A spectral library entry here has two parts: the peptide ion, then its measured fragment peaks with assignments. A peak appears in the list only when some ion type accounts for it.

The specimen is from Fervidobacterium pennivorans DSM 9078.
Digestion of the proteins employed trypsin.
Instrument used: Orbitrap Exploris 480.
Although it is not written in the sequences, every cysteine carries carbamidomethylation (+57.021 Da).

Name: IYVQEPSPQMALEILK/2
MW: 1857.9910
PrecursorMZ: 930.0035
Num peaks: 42
129.102 74 y1-H2O
136.076 272 immonium Y
147.113 86 y1
185.092 37 int. PS
215.139 63 int. LE-CO
226.119 56 int. PQ
228.134 313 int. VQ
230.113 77 int. QE-CO
235.144 73 int. YV-CO
240.098 48 int. QE-H2O
243.132 52 int. LE
249.160 467 a2
258.108 249 int. QE
260.197 73 y2
263.138 56 int. YV
277.154 721 b2
357.176 178 int. VQE
373.281 38 y3
376.223 125 b3
391.196 109 int. YVQ
410.203 39 int. PSPQ
428.193 34 int. PQMA
502.322 62 y4
504.281 58 b4
520.240 82 int. YVQE
521.802 90 y9^2+
612.279 77 int. PSPQMA
613.843 55 y11^2+
615.408 52 y5
633.322 74 b5
670.321 78 int. PQMALE
686.446 94 y6
817.491 74 y7
1042.597 231 y9
1129.627 68 y10
1208.675 36 y11-H2O
1226.680 999 y11
1337.710 82 y12-H2O
1355.726 161 y12
1466.763 119 y13-NH3
1483.777 61 y13
1582.847 54 y14
Probability: 99%

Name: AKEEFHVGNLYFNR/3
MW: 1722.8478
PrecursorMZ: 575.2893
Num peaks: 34
120.081 104 immonium F
129.102 999 int. VG-CO
136.076 171 immonium Y
157.097 24 int. VG
175.119 69 y1
183.113 40 b2-NH3
200.139 98 b2
209.140 32 int. HV-CO
237.135 33 int. HV
258.144 27 int. KE
259.092 37 int. EE
289.161 32 y2
329.186 26 b3
371.679 70 b6^2+
391.198 26 int. NLY
405.199 52 y6-NH3^2+
436.229 104 y3
506.745 24 b9^2+
543.218 92 int. EEFH
560.287 86 y9^2+
599.293 177 y4
605.293 25 b5
633.821 29 y10^2+
712.378 62 y5
714.359 30 a6
742.350 84 b6
753.859 50 y12-H2O^2+
754.357 57 y12-NH3^2+
762.864 76 y12^2+
826.419 84 y6
866.417 52 y7-NH3
883.441 550 y7
982.510 234 y8
1119.570 47 y9
Probability: 99%

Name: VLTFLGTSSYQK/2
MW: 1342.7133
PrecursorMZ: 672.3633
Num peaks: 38
120.081 279 immonium F
129.102 245 y1-H2O
130.086 69 y1-NH3
136.076 320 immonium Y
147.113 126 y1
185.165 894 a2
187.144 113 int. LT-CO
197.128 59 int. LT-H2O
213.160 654 b2
215.139 349 int. LT
221.128 432 int. TF-CO
233.165 76 int. FL-CO
249.124 259 int. TF
251.102 71 int. SY
257.161 65 y2-H2O
258.143 117 y2-NH3
261.159 60 int. FL
275.171 108 y2
292.129 54 int. YQ
296.197 310 b3-H2O
314.207 238 b3
344.198 109 int. LTF-H2O
362.207 135 int. LTF
438.235 114 y3
443.266 98 b4-H2O
461.278 45 b4
525.267 125 y4
612.295 141 y5
713.345 152 y6
752.352 92 y7-H2O
770.367 999 y7
865.439 61 y8-H2O
866.431 56 y8-NH3
883.451 625 y8
1030.519 329 y9
1113.550 59 y10-H2O
1131.567 504 y10
1244.653 59 y11
Probability: 99%

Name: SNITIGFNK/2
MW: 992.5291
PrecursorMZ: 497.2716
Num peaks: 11
120.080 428 immonium F
129.102 999 y1-H2O
130.086 96 y1-NH3
147.113 222 y1
185.055 114 b2-NH3
202.082 780 b2
244.129 92 y2-NH3
465.248 292 y4
578.327 196 y5
679.378 375 y6
792.456 95 y7
Probability: 99%